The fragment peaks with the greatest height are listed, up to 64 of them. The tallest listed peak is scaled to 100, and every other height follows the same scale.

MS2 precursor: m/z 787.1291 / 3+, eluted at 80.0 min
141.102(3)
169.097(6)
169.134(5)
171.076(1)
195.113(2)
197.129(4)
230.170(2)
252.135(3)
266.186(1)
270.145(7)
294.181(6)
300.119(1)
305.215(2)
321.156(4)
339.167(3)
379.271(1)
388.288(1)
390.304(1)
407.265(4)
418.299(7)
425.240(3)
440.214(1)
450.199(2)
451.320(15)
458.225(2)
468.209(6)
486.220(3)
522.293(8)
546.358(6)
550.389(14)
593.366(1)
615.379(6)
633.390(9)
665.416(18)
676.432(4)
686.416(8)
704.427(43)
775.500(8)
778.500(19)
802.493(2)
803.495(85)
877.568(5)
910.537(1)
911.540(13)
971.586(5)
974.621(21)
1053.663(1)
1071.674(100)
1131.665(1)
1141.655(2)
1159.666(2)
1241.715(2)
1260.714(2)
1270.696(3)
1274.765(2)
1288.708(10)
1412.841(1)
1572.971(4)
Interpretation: [+304.2071]-LQSAVPATSEPPVLDVK[+304.2071]
Estimated confidence: almost certain
Other candidates: -
Modified residues: a TMTpro tag on the N-terminus and a TMTpro tag on K17
Calculated monoisotopic mass: 2358.3656 Da
Cleavages seen: 14 of 16
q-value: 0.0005
Source protein: Cytochrome b-c1 complex subunit Rieske, mitochondrial (Uqcrfs1, P20788)
Organism: Rattus norvegicus
Measured neutral mass: 2358.365 Da
Cleavage: one end was not made by the enzyme
Order not shown by the fragments: P6-A7, T8-S9
Explained peaks:
| m/z | ion |
|---|---|
| 141.102 | int PA-CO |
| 169.097 | int PA |
| 169.134 | int VP-CO |
| 195.113 | int PP |
| 197.129 | int VP |
| 252.135 | int PAT-H2O |
| 270.145 | int PAT |
| 294.181 | int PPV |
| 305.215 | whole tag |
| 390.304 | a1 |
| 407.265 | int PPVL |
| 418.299 | b1 |
| 425.240 | int PVLD |
| 451.320 | y1 |
| 486.220 | int PATSE |
| 522.293 | int PPVLD |
| 546.358 | b2 |
| 550.389 | y2 |
| 615.379 | b3-H2O |
| 633.390 | b3 |
| 665.416 | y3 |
| 676.432 | a4 |
| 686.416 | b4-H2O |
| 704.427 | b4 |
| 775.500 | a5 |
| 778.500 | y4 |
| 803.495 | b5 |
| 877.568 | y5 |
| 971.586 | b7 |
| 974.621 | y6 |
| 1053.663 | y7-H2O |
| 1071.674 | y7 |
| 1131.665 | a9 |
| 1141.655 | b9-H2O |
| 1159.666 | b9 |
| 1260.714 | a10 |
| 1270.696 | b10-H2O |
| 1288.708 | b10 |

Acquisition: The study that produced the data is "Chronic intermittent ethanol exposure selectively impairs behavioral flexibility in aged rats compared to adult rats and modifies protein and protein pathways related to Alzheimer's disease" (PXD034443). Derived from Rattus norvegicus. Sample details: material: hippocampus; time: aged (70 weeks old at start); tmt mix: ethanol gavage and water gavage rats; fraction: 3. The protease used was trypsin. MS instrument: Q Exactive HF.